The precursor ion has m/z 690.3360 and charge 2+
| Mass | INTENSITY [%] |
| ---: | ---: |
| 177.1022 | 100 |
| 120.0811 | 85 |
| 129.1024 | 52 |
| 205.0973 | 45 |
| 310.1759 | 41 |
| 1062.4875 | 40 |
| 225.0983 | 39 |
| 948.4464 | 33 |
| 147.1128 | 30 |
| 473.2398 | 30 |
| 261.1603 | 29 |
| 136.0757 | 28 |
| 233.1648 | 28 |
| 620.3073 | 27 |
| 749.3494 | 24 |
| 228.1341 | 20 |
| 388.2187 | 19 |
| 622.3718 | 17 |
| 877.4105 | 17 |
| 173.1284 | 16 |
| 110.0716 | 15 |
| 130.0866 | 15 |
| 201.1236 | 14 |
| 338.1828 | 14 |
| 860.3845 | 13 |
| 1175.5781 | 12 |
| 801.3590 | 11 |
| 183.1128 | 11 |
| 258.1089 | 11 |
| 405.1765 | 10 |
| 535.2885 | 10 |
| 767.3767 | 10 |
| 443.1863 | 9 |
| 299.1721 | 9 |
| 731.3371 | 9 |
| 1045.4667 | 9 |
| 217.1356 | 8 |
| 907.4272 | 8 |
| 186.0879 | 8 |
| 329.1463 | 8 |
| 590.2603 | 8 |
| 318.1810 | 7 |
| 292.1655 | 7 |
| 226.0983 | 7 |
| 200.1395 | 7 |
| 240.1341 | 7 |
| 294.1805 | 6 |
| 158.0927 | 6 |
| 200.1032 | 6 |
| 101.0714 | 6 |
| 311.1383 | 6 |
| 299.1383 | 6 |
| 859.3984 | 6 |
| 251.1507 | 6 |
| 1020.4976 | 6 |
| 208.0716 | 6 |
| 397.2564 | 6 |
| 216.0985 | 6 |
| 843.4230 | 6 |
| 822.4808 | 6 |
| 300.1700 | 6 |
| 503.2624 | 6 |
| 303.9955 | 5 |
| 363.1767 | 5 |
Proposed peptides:
  GFLNAQEFYYK (prob. 99%)
Modified residues: none
Calculated mass: 1378.6558 Da
Mass error: +1.2 ppm
Intensity explained: 75%
Backbone bonds with an ion: 9 of 10
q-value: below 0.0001
Identified fragments: [(147.1128, "y1"), (310.1759, "y2"), (473.2398, "y3"), (620.3073, "y4"), (749.3494, "y5"), (877.4105, "y6"), (948.4464, "y7"), (1062.4875, "y8"), (1175.5781, "y9"), (205.0973, "b2"), (318.1810, "b3"), (503.2624, "b5"), (907.4272, "b8"), (129.1024, "y1-H2O"), (130.0866, "y1-NH3"), (292.1655, "y2-H2O"), (731.3371, "y5-H2O"), (859.3984, "y6-H2O"), (860.3845, "y6-NH3"), (1045.4667, "y8-NH3"), (300.1700, "b3-H2O"), (177.1022, "a2"), (158.0927, "int. NA-CO"), (186.0879, "int. NA"), (200.1032, "int. AQ"), (200.1395, "int. LN-CO"), (228.1341, "int. LN"), (233.1648, "int. FL-CO"), (258.1089, "int. QE"), (261.1603, "int. FL"), (299.1721, "int. LNA"), (311.1383, "int. FY"), (329.1463, "int. AQE"), (405.1765, "int. QEF"), (443.1863, "int. NAQE"), (101.0714, "immonium Q"), (120.0811, "immonium F"), (136.0757, "immonium Y")]

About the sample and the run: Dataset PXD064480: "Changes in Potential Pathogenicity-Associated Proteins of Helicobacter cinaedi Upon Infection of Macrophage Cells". The specimen is from Helicobacter cinaedi CCUG 18818 = ATCC BAA-847. Sample details: strain: ATCC BAA-847. enzyme=trypsin. Acquisition was done on Q Exactive HF.